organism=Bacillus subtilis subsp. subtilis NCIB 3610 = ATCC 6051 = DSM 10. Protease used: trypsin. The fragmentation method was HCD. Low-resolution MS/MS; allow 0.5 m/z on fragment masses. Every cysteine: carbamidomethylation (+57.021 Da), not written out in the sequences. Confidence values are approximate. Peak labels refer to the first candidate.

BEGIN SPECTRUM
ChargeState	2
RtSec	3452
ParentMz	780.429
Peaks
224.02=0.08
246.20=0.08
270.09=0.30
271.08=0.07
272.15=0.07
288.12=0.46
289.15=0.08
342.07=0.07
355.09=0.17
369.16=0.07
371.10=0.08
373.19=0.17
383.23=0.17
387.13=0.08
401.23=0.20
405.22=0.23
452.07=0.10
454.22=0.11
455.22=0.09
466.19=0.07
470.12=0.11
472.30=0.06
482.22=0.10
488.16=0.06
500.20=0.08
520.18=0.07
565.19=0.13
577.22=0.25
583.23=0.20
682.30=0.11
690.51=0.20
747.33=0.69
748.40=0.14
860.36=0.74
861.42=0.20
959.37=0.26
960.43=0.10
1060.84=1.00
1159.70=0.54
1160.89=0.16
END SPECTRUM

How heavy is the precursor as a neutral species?
It comes to 1558.843 Da, via (m/z − 1.00728) × 2.

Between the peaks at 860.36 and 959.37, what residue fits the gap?
Observed difference: 99.01. Matching residue: valine (V). Residue mass: 99.07.

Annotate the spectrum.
{"405.22": "y3 +VMR", "520.18": "y4 +D", "577.22": "y5 +G", "690.51": "y6 +L", "747.33": "y7 +G", "860.36": "y8 +I", "959.37": "y9 +V", "1060.84": "y10 +T", "1159.70": "y11 +V", "288.12": "b3 +ESA", "401.23": "b4 +I", "500.20": "b5 +V", "387.13": "y3-H2O", "270.09": "b3-H2O", "383.23": "b4-H2O", "482.22": "b5-H2O", "583.23": "b6-H2O", "682.30": "b7-H2O", "373.19": "a4", "472.30": "a5", "748.40": "y7 isotope", "861.42": "y8 isotope", "960.43": "y9 isotope", "1160.89": "y11 isotope"}

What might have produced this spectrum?
ESAIVTVIGLGDVMR 99%

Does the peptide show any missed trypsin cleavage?
None were missed.